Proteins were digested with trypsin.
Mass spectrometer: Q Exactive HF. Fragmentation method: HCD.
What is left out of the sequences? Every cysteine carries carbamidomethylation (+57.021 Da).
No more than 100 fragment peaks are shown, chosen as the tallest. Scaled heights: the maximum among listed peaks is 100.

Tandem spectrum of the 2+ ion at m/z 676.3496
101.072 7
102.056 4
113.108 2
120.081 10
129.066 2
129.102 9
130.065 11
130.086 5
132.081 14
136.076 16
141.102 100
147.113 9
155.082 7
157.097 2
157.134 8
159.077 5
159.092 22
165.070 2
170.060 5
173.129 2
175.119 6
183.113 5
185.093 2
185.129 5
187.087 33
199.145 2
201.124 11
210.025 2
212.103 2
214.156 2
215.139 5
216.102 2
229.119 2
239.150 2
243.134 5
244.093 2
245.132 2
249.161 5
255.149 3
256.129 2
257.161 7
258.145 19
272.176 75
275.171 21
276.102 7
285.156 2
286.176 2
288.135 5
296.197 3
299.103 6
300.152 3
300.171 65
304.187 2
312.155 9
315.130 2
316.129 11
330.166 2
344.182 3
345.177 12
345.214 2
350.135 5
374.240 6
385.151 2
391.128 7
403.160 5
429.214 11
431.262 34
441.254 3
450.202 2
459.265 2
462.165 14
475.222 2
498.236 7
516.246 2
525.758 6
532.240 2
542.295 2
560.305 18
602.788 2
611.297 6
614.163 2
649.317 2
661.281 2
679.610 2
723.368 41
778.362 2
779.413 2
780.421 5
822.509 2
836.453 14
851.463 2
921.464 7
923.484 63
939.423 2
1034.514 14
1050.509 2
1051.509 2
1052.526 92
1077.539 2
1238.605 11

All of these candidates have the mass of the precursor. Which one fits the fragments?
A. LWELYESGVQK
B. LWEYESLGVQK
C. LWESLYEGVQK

C. In terms of matched b and y ions, the counts are 11 for A, 10 for B and 13 for C.

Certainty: 0.99
Interpreted peaks: 101.072 imm. Q; 102.056 imm. E; 129.102 y1-H2O; 130.086 y1-NH3; 136.076 imm. Y; 147.113 y1; 157.097 internal GV; 159.092 imm. W; 173.129 internal SL-CO; 183.113 internal SL-H2O; 201.124 internal SL; 257.161 y2-H2O; 258.145 y2-NH3; 272.176 a2; 275.171 y2; 285.156 internal GVQ; 288.135 internal WE-CO; 300.171 b2; 312.155 internal ESL-H2O; 316.129 internal WE; 330.166 internal ESL; 350.135 internal YEG; 374.240 y3; 385.151 internal WES-H2O; 403.160 internal WES; 429.214 b3; 431.262 y4; 498.236 b4-H2O; 516.246 b4; 542.295 y5-H2O; 560.305 y5; 611.297 y10-NH3++; 723.368 y6; 836.453 y7; 923.484 y8; 1034.514 y9-H2O; 1052.526 y9; 1238.605 y10